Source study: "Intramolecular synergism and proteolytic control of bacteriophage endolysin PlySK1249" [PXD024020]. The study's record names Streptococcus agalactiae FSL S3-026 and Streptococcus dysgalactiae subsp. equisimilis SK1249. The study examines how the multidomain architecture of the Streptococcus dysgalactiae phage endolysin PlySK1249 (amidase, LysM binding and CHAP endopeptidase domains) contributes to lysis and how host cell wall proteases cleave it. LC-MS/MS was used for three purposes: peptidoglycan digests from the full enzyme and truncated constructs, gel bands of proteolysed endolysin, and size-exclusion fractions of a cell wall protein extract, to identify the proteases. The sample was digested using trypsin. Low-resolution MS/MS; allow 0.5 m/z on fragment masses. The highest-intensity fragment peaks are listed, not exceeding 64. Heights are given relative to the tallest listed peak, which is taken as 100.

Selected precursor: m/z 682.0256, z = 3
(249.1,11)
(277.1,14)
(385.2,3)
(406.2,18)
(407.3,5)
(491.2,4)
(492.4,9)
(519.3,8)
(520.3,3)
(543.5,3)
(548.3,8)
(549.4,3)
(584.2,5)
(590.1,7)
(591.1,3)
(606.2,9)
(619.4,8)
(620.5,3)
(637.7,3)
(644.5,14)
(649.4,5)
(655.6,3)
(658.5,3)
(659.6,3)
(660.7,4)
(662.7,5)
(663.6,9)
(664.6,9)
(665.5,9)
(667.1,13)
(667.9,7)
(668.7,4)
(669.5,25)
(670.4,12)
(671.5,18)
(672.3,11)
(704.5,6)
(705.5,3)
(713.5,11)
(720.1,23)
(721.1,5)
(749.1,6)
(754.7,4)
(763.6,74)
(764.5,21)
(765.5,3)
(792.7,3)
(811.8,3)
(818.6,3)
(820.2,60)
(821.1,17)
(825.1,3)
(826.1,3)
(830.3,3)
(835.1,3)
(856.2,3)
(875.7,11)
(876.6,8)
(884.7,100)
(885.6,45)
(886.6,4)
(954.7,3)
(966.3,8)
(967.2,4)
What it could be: {"IYEISNNNIHAGVAYPIR": 0.99}
Calculated mass: 2043.0538 Da | Share of listed intensity explained: 53% | Cleavages seen: 9 of 17 | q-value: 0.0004
Matched peaks:
249.1 → a2
277.1 → b2
385.2 → y3
406.2 → b3
407.3 → b3 isotope
492.4 → y9++
519.3 → b4
520.3 → b4 isotope
548.3 → y4
549.4 → y4 isotope
606.2 → b5
619.4 → y5
620.5 → y5 isotope
644.5 → y17+++
713.5 → b13++
720.1 → y13++ or b6
763.6 → y14++
820.2 → y15++
830.3 → b15++
884.7 → y16++